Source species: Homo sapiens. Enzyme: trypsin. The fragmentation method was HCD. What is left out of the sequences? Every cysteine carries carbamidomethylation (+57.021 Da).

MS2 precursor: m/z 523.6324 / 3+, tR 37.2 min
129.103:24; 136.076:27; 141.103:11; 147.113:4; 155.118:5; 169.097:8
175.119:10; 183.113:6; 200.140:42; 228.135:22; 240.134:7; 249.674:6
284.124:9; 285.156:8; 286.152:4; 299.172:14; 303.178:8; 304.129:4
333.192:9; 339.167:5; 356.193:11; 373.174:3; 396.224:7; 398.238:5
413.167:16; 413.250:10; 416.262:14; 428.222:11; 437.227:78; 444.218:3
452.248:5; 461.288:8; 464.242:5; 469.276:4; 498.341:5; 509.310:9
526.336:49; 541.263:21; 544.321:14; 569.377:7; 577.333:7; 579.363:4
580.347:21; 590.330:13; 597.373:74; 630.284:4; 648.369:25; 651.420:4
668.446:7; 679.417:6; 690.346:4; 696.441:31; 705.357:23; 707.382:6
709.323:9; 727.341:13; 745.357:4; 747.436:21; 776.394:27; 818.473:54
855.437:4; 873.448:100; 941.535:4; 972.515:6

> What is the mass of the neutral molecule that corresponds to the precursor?
The expression (m/z − 1.00728) × 3 evaluates to 1567.875 Da.

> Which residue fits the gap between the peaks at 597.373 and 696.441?
The difference is 99.068, which corresponds to valine (V), residue mass 99.068.

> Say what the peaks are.
129.10 y1-H2O; 141.10 b3-H2O++; 147.11 y1; 169.10 PA internal; 200.14 NL-CO internal; 228.14 NL internal; 284.12 PAD internal; 285.16 LGN internal; 299.17 NLA internal; 333.19 y2; 356.19 GNLA internal; 373.17 DEK internal; 396.22 b4-NH3; 398.24 LGNL internal; 413.17 PADE internal; 413.25 b4; 428.22 y7-H2O++; 437.23 y7++; 461.29 y3; 498.34 a5; 509.31 b5-NH3; 526.34 b5; 541.26 PADEK internal; 569.38 a6; 579.36 b6-H2O; 580.35 b6-NH3; 590.33 y4; 597.37 b6; 668.45 a7; 679.42 b7-NH3; 696.44 b7; 705.36 y5; 727.34 PADEKW internal; 776.39 y6; 855.44 y7-H2O; 873.45 y7; 972.52 y8

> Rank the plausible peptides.
1) KLGNLAVPADEKWK, secure, 99%

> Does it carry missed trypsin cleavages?
2; cleavage was missed after K1 and K12.

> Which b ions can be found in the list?
b4, b5, b6 and b7.